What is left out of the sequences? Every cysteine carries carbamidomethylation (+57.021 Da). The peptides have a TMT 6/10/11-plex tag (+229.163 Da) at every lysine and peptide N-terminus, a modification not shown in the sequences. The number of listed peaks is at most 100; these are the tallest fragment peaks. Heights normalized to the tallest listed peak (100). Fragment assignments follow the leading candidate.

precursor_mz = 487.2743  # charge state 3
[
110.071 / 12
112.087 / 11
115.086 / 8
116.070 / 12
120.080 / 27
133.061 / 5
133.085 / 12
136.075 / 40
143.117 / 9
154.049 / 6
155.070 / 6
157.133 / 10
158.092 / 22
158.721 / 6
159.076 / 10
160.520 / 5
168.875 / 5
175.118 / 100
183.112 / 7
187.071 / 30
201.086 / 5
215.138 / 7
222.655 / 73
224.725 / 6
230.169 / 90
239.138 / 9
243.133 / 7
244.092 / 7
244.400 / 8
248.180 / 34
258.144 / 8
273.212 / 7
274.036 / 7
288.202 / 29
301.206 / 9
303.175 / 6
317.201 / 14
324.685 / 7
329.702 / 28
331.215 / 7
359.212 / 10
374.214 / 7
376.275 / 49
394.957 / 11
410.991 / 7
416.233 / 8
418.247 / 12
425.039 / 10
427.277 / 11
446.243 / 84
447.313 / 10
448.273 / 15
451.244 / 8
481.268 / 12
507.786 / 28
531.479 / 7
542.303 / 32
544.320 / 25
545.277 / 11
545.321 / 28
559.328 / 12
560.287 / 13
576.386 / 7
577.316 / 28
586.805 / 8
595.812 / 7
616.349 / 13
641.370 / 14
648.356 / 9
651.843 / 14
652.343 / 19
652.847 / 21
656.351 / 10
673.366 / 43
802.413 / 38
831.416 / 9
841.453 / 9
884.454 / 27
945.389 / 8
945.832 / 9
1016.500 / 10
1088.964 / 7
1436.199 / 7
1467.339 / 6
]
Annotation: y1+ +R (175.118); y2+ +L (288.202); y3++ +R (222.655); y5++ +VD (329.702); y8++ +GGE (451.244); y9++ +L (507.786); b1+ +S (317.201); b2+ +E (446.243); b3+ +L (559.328); b4+ +G (616.349); b5+ +G (673.366); b6+ +E (802.413); b8+ +VD (1016.500); b9++ +R (586.805); y1-NH3+ (158.092); y3-NH3+ (427.277); y4-NH3+ (542.303); y5-NH3+ (641.370); y8-NH3+ (884.454); a2+ (418.247); prec-H2O+++ (481.268); GE-CO internal (159.076); GE internal (187.071); EL-CO internal (215.138); EL internal (243.133); GGE internal (244.092); immonium R-NH3 (112.087); intact tag (230.169)
Peptide: SELGGEVDRLR (confidence 99%)
Modifications: only the fixed ones | Chemical formula: C58[13C]4H107N18[15N]O21 | Calculated mass: 1458.7993 Da | Cleavages seen: 9 of 10 | Source protein: Flagellar associated protein (CHLRE_05g245701v5, A0A2K3DS96) | Position in protein: 713-723 | Protein's organism: Chlamydomonas reinhardtii | Residues whose order the peaks leave open: V7-D8

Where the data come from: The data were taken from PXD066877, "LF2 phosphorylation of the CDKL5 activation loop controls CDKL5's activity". Source species: Chlamydomonas reinhardtii. Sample conditions: method: TMT 6-plex, Q Exactive Plus. Proteins were proteolysed with trypsin. Fragmentation | HCD.